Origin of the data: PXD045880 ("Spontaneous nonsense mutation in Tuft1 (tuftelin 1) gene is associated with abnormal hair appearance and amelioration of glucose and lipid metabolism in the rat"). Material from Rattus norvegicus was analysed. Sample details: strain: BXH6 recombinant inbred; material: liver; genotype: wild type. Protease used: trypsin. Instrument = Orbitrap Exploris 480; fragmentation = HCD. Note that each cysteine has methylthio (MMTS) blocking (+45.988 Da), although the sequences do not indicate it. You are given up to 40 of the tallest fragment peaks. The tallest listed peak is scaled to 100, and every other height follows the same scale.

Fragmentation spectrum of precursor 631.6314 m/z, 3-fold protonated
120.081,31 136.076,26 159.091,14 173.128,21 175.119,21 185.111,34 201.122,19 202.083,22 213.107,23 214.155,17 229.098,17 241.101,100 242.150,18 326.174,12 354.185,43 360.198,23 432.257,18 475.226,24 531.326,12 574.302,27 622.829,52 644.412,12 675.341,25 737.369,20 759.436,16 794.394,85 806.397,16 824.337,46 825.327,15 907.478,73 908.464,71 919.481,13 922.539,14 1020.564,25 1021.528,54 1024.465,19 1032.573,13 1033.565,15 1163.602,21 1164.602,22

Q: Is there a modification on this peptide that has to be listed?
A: None.

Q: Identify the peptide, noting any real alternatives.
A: {"SNPDLWGVSLCTVDGQR": 0.99}

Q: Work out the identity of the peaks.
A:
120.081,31[?] 136.076,26[?] 159.091,14[imm W] 173.128,21[?] 175.119,21[y(1)] 185.111,34[?] 201.122,19[?] 202.083,22[b(2)] 213.107,23[?] 214.155,17[?] 229.098,17[?] 241.101,100[?] 242.150,18[?] 326.174,12[?] 354.185,43[?] 360.198,23[y(3)] 432.257,18[?] 475.226,24[y(4)] 531.326,12[?] 574.302,27[y(5)] 622.829,52[?] 644.412,12[?] 675.341,25[y(6)] 737.369,20[?] 759.436,16[?] 794.394,85[?] 806.397,16[?] 824.337,46[y(7)] 825.327,15[?] 907.478,73[?] 908.464,71[?] 919.481,13[?] 922.539,14[?] 1020.564,25[?] 1021.528,54[?] 1024.465,19[y(9)] 1032.573,13[?] 1033.565,15[?] 1163.602,21[?] 1164.602,22[?]

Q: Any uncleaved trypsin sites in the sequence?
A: Missed sites: 0.

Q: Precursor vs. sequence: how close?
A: The error is +8.8 ppm relative to the theoretical m/z of 631.6258.